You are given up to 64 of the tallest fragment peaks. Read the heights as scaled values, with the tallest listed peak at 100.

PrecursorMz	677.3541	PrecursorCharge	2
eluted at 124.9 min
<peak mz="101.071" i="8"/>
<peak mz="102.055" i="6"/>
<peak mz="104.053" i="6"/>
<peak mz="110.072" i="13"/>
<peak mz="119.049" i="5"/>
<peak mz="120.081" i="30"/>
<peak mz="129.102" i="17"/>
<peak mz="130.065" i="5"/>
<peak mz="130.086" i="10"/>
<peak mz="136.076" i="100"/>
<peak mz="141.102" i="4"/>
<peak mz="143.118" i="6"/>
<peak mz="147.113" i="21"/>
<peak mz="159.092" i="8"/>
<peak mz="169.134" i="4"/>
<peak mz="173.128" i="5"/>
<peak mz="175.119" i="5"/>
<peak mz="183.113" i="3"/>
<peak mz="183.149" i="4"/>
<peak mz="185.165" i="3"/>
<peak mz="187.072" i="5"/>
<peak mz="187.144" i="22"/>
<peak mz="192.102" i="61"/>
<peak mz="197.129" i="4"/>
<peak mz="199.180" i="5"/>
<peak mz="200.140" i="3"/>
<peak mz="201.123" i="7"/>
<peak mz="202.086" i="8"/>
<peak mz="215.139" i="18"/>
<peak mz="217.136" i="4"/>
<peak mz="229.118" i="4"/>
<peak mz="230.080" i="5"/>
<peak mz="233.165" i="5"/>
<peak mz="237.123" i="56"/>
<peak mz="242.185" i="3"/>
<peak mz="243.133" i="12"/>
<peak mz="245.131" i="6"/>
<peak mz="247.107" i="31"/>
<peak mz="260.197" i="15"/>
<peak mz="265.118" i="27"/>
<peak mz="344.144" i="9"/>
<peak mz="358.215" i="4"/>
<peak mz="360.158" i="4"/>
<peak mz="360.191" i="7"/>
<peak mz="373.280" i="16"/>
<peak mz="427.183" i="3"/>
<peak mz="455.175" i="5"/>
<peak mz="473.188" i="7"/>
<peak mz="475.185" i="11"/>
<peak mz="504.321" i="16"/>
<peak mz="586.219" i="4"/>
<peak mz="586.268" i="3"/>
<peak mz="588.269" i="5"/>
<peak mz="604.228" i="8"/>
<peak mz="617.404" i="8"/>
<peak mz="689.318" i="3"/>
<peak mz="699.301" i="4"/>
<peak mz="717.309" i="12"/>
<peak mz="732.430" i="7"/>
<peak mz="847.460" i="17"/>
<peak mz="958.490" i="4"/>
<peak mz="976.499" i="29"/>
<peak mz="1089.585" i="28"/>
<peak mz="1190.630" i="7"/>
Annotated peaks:
* 147.113 = y1 +K
* 260.197 = y2 +I
* 373.280 = y3 +L
* 1089.585 = y9
* 265.118 = b2 +YT
* 129.102 = y1-H2O
* 130.086 = y1-NH3
* 242.185 = y2-H2O
* 247.107 = b2-H2O
* 360.191 = b3-H2O
* 237.123 = a2
* 187.144 = internal TI-CO
* 197.129 = internal TI-H2O
* 201.123 = internal DI-CO
* 215.139 = internal TI
* 229.118 = internal DI
* 104.053 = immonium M
* 136.076 = immonium Y
Top hit: YTINNDIM[Oxidation]LIK (prob. 85%) / none of these (prob. 15%)
Error: -5.4 ppm; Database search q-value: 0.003; Protein match: trypsin (LOC127358452, A0A8C4E1Y5); Protein positions: 101-111

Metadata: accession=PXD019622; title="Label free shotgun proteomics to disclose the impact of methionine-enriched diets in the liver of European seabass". This one is from Dicentrarchus labrax. Recorded for this sample: material: liver; time: 85 days of feeding. Cleaved with trypsin. Spectra were acquired on Q Exactive.